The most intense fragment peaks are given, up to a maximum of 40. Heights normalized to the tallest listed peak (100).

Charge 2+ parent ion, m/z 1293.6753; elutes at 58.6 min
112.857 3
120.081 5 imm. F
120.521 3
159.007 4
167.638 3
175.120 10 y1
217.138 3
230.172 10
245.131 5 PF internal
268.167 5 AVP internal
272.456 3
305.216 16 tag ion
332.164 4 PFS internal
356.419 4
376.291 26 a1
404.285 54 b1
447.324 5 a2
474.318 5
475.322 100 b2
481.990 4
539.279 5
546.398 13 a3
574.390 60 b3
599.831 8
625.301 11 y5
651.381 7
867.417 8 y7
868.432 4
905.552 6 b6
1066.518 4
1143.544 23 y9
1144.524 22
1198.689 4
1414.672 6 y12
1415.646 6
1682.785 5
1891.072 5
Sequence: (tmtpro)-VAVPFSPAVGVDFELESFSER
Conf.: very likely
Also possible: nothing close
Elemental formula: C113[13C]7H181N25[15N]2O36; Matched intensity: 76%; Bonds covered: 9 of 20; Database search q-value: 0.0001; Observed mass: 2585.336 Da; Stretches of unproven order: P4-S6, P7-V9, G10-D12, F13-E14, L15-E16, S17-E20

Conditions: The biological source of the sample is Mus musculus. Experimental condition: material: medial prefrontal cortex. The peptides come from proteins digested with trypsin. Instrument: Orbitrap Fusion Lumos.